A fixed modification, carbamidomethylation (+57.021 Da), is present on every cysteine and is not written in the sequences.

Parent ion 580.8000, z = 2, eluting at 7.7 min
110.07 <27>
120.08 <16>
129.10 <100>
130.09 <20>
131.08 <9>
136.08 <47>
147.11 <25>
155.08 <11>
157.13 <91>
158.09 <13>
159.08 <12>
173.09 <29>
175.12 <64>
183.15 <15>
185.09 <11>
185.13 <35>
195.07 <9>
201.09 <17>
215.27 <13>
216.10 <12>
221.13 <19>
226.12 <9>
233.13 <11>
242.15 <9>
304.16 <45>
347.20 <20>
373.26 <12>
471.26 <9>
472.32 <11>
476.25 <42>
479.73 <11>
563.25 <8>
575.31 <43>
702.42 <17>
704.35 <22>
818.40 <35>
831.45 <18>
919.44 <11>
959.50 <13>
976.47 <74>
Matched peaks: 175.12 [y1 +R], 347.20 [y3 +AT], 476.25 [y4 +E], 575.31 [y5 +V], 704.35 [y6 +E], 818.40 [y7 +N], 919.44 [y8 +T], 976.47 [y9 +G], 185.13 [b2 +AL], 242.15 [b3 +G], 158.09 [y1-NH3], 479.73 [y9-H2O^2+], 157.13 [a2], 131.08 [internal GT-CO], 155.08 [internal AT-H2O], 159.08 [internal GT], 173.09 [internal AT], 201.09 [internal EA], 216.10 [internal TN]
Possible peptides:
- ALGTNEVEATR (0.99)
Modified residues: none | Formula: C47H81N15O19 | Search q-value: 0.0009 | Source protein: transketolase (LOC100837200, I1H1V5) | Location: 344-354 | Taxon: Brachypodium distachyon | Specificity: one end was not made by the enzyme

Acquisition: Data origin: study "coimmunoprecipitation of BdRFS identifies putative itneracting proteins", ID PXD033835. The biological source of the sample is Brachypodium distachyon. Co-IP eluates run briefly on 12.5% SDS-PAGE, excised as single band, reduced, alkylated, in-gel trypsin digested; nanoLC on C18 PepMap 25 cm, 30 min gradient; Q Exactive HF-X top-15 DDA with HCD. Digested with trypsin. Spectra were acquired by HCD fragmentation.